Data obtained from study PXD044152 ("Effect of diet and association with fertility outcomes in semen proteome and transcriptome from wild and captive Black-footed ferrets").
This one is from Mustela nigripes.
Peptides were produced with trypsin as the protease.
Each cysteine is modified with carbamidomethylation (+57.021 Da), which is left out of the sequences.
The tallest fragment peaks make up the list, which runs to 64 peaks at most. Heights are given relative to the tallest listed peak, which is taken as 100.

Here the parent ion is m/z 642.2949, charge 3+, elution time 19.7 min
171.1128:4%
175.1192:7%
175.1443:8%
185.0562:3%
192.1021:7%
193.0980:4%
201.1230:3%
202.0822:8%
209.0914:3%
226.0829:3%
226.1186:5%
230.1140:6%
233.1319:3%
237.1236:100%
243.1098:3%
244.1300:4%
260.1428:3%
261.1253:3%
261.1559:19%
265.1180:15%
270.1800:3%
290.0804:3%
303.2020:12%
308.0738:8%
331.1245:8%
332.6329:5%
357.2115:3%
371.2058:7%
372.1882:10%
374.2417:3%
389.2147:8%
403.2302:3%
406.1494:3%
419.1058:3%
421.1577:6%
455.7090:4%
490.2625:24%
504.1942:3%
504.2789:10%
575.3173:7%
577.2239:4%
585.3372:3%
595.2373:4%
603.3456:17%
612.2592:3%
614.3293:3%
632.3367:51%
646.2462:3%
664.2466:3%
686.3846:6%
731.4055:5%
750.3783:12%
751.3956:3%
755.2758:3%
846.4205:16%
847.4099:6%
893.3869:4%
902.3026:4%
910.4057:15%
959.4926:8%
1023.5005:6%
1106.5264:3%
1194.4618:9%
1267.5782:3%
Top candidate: MKVTMEDEDDVGATVER
ID confidence: confident, 99%
Mods: none
Chemical formula: C77H129N21O32S2
Monoisotopic mass: 1923.8554 Da
Bonds covered: 7 of 16
Protein match: Chromosome 1 open reading frame 56 (C1orf56, M3XYE9)
Protein positions: 58-74
Ion assignments:
ion	m/z
y1	175.1192
int(GAT)	230.1140
y4-NH3²⁺	244.1300
b2	260.1428
y3	403.2302
y4	504.2789
y5	575.3173
y6-H2O	614.3293
y6	632.3367
y7	731.4055
b10	1194.4618
Likely also present: TYSNECM[+15.9949]LCM[+15.9949]LTQNK [z=3] - y2 261.1559, b2 265.1180, y3 389.2147, y4 490.2625, b5 595.2373, y5 603.3456, y6 750.3783, b7 902.3026, y8 1023.5005